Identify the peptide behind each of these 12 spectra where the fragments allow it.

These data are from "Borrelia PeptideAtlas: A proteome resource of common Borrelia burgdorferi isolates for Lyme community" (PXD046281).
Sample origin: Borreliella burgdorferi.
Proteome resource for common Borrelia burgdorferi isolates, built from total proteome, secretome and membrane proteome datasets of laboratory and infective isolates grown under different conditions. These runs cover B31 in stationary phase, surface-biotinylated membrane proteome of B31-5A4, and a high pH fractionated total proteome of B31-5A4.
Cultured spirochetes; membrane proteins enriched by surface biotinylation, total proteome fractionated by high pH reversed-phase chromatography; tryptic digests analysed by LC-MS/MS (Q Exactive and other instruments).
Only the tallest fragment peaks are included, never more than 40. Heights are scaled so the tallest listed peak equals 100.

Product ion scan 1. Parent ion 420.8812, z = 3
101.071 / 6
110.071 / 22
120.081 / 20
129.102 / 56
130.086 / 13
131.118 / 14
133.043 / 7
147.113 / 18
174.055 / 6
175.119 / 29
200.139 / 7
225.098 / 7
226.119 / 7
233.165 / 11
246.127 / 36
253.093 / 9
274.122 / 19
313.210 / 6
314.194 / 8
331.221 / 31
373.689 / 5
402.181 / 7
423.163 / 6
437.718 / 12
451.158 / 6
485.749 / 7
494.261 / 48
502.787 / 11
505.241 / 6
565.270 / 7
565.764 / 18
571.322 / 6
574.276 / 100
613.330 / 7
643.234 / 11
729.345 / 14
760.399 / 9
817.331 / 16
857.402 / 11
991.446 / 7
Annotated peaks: 175.12 (y1 +R) | 331.22 (y2 +R) | 373.69 (y5(2+) +YHD) | 437.72 (y6(2+) +Q) | 494.26 (y7(2+) +I) | 574.28 (y8(2+) +C(+57.02)) | 274.12 (b2 +IC(+57.02)) | 313.21 (y2-H2O) | 314.19 (y2-NH3) | 729.35 (y5-NH3) | 857.40 (y6-NH3) | 485.75 (y7-NH3(2+)) | 565.27 (y8-H2O(2+)) | 565.76 (y8-NH3(2+)) | 246.13 (a2) | 225.10 (HD-CO internal) | 253.09 (HD internal) | 402.18 (C(+57.02)IQ internal) | 101.07 (immonium Q) | 110.07 (immonium H) | 133.04 (immonium C(cam))
Suggested sequence: IC(+57.02)IQYHDRR
Confidence: 0.99
Intensity explained: 63% | Precursor neutral mass: 1259.622 Da

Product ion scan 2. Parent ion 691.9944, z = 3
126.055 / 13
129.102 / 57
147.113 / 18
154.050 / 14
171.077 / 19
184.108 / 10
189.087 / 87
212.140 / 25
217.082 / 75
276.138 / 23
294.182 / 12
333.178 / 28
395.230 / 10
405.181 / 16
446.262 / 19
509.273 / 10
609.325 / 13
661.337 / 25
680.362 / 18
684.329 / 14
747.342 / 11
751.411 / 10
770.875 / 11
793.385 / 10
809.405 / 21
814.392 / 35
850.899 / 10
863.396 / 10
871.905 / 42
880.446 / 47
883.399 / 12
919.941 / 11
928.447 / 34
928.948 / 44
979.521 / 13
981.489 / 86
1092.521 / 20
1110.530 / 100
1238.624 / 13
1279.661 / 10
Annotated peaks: 147.11 (y1 +K) | 294.18 (y2 +F) | 395.23 (y3 +T) | 509.27 (y4 +N) | 751.41 (y6 +NK) | 880.45 (y7 +E) | 979.52 (y8 +V) | 1279.66 (y11 +GDK) | 770.88 (y13(2+) +C(+57.02)T) | 814.39 (y14(2+) +S) | 871.91 (y15(2+) +D) | 928.45 (y16(2+) +L) | 217.08 (b2 +SE) | 129.10 (y1-H2O) | 919.94 (y16-NH3(2+)) | 189.09 (a2) | 928.95 (y16(2+) 13C)
Suggested sequence: SELDSC(+57.02)TGDKVENKNTFK as its M+2 isotope
Confidence: 0.99
Intensity explained: 50% | Precursor neutral mass: 2072.961 Da (M+2 peak)

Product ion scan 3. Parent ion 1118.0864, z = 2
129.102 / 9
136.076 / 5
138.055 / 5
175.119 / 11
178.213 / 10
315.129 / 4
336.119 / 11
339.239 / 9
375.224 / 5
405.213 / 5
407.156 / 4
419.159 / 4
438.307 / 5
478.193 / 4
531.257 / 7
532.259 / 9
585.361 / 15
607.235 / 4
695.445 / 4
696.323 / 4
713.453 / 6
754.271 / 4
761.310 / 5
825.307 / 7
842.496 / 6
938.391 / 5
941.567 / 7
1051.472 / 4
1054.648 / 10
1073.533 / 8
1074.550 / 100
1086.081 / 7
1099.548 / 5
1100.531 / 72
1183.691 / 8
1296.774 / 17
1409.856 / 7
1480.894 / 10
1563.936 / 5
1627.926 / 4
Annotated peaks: 375.22 (y3 +KVE) | 585.36 (y5 +PL) | 713.45 (y6 +K) | 842.50 (y7 +E) | 941.57 (y8 +V) | 1054.65 (y9 +L) | 1183.69 (y10 +E) | 1296.77 (y11 +L) | 1409.86 (y12 +I) | 1480.89 (y13 +A) | 1627.93 (y14 +M(+15.99)) | 336.12 (b3 +YGD) | 407.16 (b4 +A) | 478.19 (b5 +A) | 607.24 (b6 +E) | 754.27 (b7 +M(+15.99)) | 825.31 (b8 +A) | 938.39 (b9 +I) | 1051.47 (b10 +L) | 695.45 (y6-H2O) | 1563.94 (y14-CH4SO) | 761.31 (b8-CH4SO) | 315.13 (GDAA internal) | 339.24 (KPL internal) | 419.16 (AAEM(+15.99) internal) | 438.31 (PLKV internal) | 136.08 (immonium Y)
Suggested sequence: YGDAAEM(+15.99)AILELVEKPLKVE as its M+1 isotope
Confidence: 0.99
Intensity explained: 41% | Precursor neutral mass: 2234.158 Da (M+1 peak)

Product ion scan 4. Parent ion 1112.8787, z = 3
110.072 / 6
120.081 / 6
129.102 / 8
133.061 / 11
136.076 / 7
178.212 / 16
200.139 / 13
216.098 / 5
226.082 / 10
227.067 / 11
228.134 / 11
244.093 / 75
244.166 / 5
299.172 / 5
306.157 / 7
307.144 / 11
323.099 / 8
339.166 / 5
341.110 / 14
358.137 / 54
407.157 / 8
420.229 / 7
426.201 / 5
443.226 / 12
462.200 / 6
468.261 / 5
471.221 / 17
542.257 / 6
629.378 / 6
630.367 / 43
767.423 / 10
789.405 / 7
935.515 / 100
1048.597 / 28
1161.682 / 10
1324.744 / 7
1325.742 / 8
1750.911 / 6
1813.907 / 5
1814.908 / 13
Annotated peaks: -
Suggested sequence: unidentified
Precursor neutral mass: 3335.614 Da

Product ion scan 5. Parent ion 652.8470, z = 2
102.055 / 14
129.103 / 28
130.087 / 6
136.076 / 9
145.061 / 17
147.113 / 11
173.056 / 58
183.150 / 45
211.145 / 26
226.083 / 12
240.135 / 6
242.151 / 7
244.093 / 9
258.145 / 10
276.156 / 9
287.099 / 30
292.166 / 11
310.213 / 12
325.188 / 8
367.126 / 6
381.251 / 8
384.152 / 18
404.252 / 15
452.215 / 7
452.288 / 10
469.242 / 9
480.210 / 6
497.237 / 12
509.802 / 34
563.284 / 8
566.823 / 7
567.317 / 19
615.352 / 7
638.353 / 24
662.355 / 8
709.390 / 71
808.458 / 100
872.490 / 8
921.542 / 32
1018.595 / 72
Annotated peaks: 147.11 (y1 +K) | 276.16 (y2 +E) | 404.25 (y3 +K) | 567.32 (y4 +Y) | 638.35 (y5 +A) | 709.39 (y6 +A) | 808.46 (y7 +V) | 921.54 (y8 +I) | 1018.60 (y9 +P) | 509.80 (y9(2+)) | 566.82 (y10(2+) +N) | 129.10 (y1-H2O) | 130.09 (y1-NH3) | 258.15 (y2-H2O) | 183.15 (PI-CO internal) | 211.15 (PI internal) | 242.15 (VAA internal) | 292.17 (YK internal) | 310.21 (PIV internal) | 325.19 (NPI internal) | 381.25 (PIVA internal) | 452.29 (PIVAA internal) | 615.35 (PIVAAY internal) | 102.06 (immonium E) | 136.08 (immonium Y)
Suggested sequence: (+42.01)-ENPIVAAYKEK as its M+1 isotope
Confidence: 0.65
Next best: (+42.01)-EN(+0.98)PIVAAYKEK (confidence 0.25)
The 1 Da shift has two readings: isotope or deamidation.
Precursor neutral mass: 1303.679 Da (M+1 peak)

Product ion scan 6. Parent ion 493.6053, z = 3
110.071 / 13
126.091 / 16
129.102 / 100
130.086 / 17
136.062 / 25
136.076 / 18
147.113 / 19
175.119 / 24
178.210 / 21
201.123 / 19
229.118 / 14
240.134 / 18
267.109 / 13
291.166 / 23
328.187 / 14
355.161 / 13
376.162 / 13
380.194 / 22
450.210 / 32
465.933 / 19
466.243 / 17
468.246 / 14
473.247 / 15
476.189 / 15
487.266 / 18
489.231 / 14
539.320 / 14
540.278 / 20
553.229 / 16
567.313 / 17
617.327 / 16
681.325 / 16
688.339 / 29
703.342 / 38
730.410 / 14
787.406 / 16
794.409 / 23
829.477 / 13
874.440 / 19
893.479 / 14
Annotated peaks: 147.11 (y1 +K) | 291.17 (y3 +SG) | 553.23 (y5 +M(+15.99)D) | 681.33 (y6 +K) | 794.41 (y7 +I) | 893.48 (y8 +V) | 129.10 (y1-H2O) | 130.09 (y1-NH3) | 489.23 (y5-CH4SO) | 617.33 (y6-CH4SO) | 730.41 (y7-CH4SO) | 829.48 (y8-CH4SO) | 240.13 (b2-H2O) | 355.16 (b3-H2O) | 468.25 (b4-H2O) | 567.31 (b5-H2O) | 487.27 (p-H2O(3+)) | 328.19 (DLV internal)
Suggested sequence: EKDLVVIKM(+15.99)DSGK as its M+1 isotope
Confidence: 0.99
Intensity explained: 47% | Precursor neutral mass: 1477.794 Da (M+1 peak)

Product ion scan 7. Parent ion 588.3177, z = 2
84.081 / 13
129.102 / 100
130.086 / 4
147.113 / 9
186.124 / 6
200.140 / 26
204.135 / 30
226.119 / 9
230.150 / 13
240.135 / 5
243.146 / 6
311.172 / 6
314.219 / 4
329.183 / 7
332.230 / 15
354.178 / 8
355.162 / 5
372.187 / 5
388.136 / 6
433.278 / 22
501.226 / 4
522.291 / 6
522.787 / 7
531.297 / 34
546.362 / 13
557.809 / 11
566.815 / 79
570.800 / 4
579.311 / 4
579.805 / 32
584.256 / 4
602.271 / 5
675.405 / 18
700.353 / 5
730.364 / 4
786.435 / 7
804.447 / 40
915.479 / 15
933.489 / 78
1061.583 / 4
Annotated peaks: 147.11 (y1 +K) | 204.14 (y2 +G) | 332.23 (y3 +K) | 433.28 (y4 +T) | 546.36 (y5 +I) | 675.41 (y6 +E) | 804.45 (y7 +E) | 933.49 (y8 +E) | 1061.58 (y9 +K) | 531.30 (y9(2+)) | 129.10 (y1-H2O) | 130.09 (y1-NH3) | 186.12 (y2-H2O) | 314.22 (y3-H2O) | 786.44 (y7-H2O) | 915.48 (y8-H2O) | 522.29 (y9-H2O(2+)) | 522.79 (y9-NH3(2+)) | 579.31 (p-NH3(2+)) | 230.15 (TK internal) | 388.14 (EEE internal) | 501.23 (EEEI internal) | 84.08 (immonium K-NH3) | 579.81 (p-NH3(2+) 13C)
Suggested sequence: (+42.01)-AKEEEITKGK as its M+1 isotope
Confidence: 0.99
Intensity explained: 72% | Precursor neutral mass: 1174.621 Da (M+1 peak)

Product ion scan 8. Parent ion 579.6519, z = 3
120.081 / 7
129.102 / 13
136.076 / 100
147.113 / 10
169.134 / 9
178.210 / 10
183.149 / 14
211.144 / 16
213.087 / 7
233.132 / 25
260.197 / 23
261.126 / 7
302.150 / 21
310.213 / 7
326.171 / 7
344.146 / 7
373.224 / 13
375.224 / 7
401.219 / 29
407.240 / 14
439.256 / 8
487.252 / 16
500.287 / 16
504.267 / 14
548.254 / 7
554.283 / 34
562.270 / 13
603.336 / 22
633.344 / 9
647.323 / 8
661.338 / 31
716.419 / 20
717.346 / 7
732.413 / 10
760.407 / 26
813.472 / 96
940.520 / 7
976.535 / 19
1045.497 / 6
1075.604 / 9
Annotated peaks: 147.11 (y1 +K) | 260.20 (y2 +I) | 375.22 (y3 +D) | 504.27 (y4 +E) | 603.34 (y5 +V) | 716.42 (y6 +L) | 813.47 (y7 +P) | 407.24 (y7(2+)) | 976.54 (y8 +Y) | 1075.60 (y9 +V) | 261.13 (b2 +M(+15.99)L) | 562.27 (b5 +PGF) | 661.34 (b6 +V) | 760.41 (b7 +V) | 129.10 (y1-H2O) | 233.13 (a2) | 633.34 (a6) | 732.41 (a7) | 183.15 (LP-CO internal) | 211.14 (LP internal) | 302.15 (PGF internal) | 310.21 (PLV internal) | 344.15 (VED internal) | 401.22 (PGFV internal) | 439.26 (PLVE internal) | 500.29 (PGFVV internal) | 554.28 (PLVED internal) | 120.08 (immonium F) | 136.08 (immonium Y)
Suggested sequence: M(+15.99)LPGFVVYPLVEDIK as its M+1 isotope
Confidence: 0.99
Intensity explained: 86% | Precursor neutral mass: 1735.934 Da (M+1 peak)

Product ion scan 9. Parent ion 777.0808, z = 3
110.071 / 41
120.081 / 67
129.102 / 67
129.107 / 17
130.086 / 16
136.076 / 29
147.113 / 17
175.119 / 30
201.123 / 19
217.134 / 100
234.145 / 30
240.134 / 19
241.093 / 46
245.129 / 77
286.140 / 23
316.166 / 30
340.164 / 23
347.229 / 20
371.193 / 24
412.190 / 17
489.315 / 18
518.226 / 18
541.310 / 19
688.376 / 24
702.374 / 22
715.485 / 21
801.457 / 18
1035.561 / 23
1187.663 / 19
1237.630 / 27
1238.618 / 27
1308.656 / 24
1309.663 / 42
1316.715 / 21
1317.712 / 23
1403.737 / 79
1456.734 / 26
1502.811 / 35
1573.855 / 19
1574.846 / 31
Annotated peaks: -
Suggested sequence: no reliable match
Precursor neutral mass: 2328.221 Da

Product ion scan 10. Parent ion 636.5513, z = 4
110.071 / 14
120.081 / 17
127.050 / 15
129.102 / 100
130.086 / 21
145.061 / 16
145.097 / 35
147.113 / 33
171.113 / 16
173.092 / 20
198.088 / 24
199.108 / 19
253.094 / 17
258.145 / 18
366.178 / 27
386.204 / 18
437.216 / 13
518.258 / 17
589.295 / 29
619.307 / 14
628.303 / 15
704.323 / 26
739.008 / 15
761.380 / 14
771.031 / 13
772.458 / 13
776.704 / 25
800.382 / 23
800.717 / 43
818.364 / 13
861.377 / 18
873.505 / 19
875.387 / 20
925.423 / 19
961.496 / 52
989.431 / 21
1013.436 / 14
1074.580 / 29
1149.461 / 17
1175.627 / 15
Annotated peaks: 147.11 (y1 +K) | 518.26 (y4 +DQQ) | 589.30 (y5 +A) | 704.32 (y6 +D) | 818.36 (y7 +N) | 875.39 (y8 +G) | 989.43 (y9 +N) | 1149.46 (y10 +C(+57.02)) | 861.38 (y15(2+)) | 925.42 (y16(2+) +K) | 739.01 (y19(3+) +DHI) | 776.70 (y20(3+) +L) | 800.38 (y21(3+) +A) | 129.10 (y1-H2O) | 130.09 (y1-NH3) | 258.15 (y2-NH3) | 386.20 (y3-NH3) | 366.18 (LDH internal) | 437.22 (ALDH internal) | 110.07 (immonium H) | 800.72 (y21(3+) 13C)
Suggested sequence: (+42.01)-TALDHIKSELDKC(+57.02)NGNDADQQK as its M+1 isotope
Confidence: 0.99
Intensity explained: 58% | Precursor neutral mass: 2542.176 Da (M+1 peak)

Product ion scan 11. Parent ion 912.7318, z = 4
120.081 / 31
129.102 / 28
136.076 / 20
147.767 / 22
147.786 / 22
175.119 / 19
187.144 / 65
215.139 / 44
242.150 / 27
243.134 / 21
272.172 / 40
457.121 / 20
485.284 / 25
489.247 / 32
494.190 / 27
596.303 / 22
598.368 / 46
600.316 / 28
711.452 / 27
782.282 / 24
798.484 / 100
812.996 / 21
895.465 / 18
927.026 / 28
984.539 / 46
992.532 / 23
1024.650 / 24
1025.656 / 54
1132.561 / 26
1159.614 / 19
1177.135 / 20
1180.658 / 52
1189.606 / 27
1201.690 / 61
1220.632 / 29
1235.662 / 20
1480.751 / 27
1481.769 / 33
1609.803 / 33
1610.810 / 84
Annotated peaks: -
Suggested sequence: unidentified
Precursor neutral mass: 3646.898 Da

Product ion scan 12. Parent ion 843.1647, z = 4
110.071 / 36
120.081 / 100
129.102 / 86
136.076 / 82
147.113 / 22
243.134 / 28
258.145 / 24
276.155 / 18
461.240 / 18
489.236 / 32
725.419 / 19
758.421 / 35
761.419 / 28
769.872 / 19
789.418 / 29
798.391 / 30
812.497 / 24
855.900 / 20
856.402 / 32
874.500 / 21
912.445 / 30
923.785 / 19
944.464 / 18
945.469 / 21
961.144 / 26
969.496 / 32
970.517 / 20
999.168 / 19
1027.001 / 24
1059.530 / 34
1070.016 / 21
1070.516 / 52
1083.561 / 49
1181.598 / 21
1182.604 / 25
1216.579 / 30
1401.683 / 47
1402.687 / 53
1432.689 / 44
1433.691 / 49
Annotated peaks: 147.11 (y1 +K) | 276.16 (y2 +E) | 761.42 (y6) | 874.50 (y7 +L) | 1181.60 (y9 +C(+57.02)F) | 1401.68 (y11 +GY) | 769.87 (y12(2+) +H) | 798.39 (y13(2+) +G) | 855.90 (y14(2+) +D) | 912.45 (y15(2+) +L) | 1070.02 (y18(2+) +SDL) | 489.24 (b4) | 758.42 (b6 +LR) | 1083.56 (b9 +PNN) | 1432.69 (b12 +FSD) | 129.10 (y1-H2O) | 258.15 (y2-H2O) | 1402.69 (b24-H2O(2+)) | 461.24 (a4) | 110.07 (immonium H) | 120.08 (immonium F) | 136.08 (immonium Y) | 856.40 (y14(2+) 13C) | 1070.52 (y18(2+) 13C) | 1182.60 (y9 13C) | 1433.69 (b12 13C)
Suggested sequence: (-17.03)-QTYILRPNNFSDLLDGHGYC(+57.02)FLTIRDEK as its M+1 isotope
Confidence: 0.98
Intensity explained: 74% | Precursor neutral mass: 3368.630 Da (M+1 peak)